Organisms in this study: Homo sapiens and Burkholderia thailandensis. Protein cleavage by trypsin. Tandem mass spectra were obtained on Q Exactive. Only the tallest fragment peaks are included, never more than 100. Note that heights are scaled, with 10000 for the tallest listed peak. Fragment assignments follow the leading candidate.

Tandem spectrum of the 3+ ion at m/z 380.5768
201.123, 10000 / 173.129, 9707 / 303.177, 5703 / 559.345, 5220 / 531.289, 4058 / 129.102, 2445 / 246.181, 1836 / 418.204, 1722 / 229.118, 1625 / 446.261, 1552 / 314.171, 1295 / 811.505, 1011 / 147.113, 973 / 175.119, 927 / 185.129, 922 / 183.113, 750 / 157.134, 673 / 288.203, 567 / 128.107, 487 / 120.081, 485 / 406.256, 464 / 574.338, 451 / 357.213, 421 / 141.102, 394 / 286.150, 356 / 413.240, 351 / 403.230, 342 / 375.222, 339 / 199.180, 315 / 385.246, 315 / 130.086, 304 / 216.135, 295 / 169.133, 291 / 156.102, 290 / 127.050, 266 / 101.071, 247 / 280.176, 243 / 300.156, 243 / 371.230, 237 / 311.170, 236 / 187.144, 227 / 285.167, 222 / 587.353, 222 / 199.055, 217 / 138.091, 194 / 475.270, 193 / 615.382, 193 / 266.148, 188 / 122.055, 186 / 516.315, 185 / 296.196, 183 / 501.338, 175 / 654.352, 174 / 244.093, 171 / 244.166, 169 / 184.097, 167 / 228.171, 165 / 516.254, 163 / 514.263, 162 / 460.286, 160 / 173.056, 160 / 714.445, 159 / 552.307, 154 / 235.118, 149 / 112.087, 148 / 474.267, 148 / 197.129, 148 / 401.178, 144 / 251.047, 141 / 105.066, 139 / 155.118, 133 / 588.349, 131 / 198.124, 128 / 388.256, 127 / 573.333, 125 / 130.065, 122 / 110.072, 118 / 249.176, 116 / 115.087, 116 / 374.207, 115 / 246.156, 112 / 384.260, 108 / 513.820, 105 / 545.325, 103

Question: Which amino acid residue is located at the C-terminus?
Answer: Lysine (K)

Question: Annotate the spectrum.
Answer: 201.123: b2, 173.129: a2, 129.102: y1-H2O, 811.505: y7, 147.113: y1, 183.113: b2-H2O, 406.256: y7^2, 130.086: y1-NH3, 101.071: immonium Q, 371.230: y3-NH3, 311.170: internal PVN, 615.382: y5, 501.338: y4, 714.445: y6, 388.256: y3, 513.820: y9^2

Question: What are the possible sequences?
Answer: LSKPVNIQLK - very strong, 99%

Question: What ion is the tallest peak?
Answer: m/z 201.123 is b2: the first 2 residues (LS), charge 1+.

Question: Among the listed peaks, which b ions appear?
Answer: b2.

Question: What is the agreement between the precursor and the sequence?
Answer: We calculate m/z 380.5764, so the error is +1.0 ppm.